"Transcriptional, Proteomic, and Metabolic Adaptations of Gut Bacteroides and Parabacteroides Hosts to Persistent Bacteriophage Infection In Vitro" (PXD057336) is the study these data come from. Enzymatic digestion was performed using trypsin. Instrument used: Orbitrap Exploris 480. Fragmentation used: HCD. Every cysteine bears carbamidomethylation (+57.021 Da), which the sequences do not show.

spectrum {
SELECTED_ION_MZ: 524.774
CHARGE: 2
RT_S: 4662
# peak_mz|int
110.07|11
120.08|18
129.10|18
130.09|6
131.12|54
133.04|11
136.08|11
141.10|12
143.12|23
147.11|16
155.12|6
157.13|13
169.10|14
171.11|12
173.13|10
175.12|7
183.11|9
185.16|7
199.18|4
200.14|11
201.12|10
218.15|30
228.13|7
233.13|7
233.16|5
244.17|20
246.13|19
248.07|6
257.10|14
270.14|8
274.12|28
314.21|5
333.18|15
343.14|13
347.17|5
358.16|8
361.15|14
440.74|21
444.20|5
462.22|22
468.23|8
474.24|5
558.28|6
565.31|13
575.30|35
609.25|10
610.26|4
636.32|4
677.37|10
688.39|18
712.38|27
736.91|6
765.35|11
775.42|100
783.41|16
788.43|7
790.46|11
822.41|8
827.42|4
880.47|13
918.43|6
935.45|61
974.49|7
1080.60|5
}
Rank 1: ICSIIEDAK - 0.99
Mods: only the fixed ones
Elemental formula: C44H77N11O16S
Monoisotopic mass: 1047.5270 Da
Intensity explained: 51%
Bonds covered: 8 of 8
Peptide ends: one end was not made by the enzyme
Residues the ladder does not order: none
Assigned peaks: y_1 at 147.11, y_2 at 218.15, y_3 at 333.18, y_4 at 462.22, y_5 at 575.30, y_6 at 688.39, y_7 at 775.42, y_8 at 935.45, y_8^2+ at 468.23, b_2 at 274.12, b_3 at 361.15, b_4 at 474.24, y_1-H2O at 129.10, y_1-NH3 at 130.09, y_2-H2O at 200.14, y_2-NH3 at 201.12, y_4-H2O at 444.20, y_5-NH3 at 558.28, y_8-NH3 at 918.43, b_3-H2O at 343.14, a_2 at 246.13, internal-CS at 248.07, internal-SII at 314.21, internal-IED at 358.16, C(cam) immonium at 133.04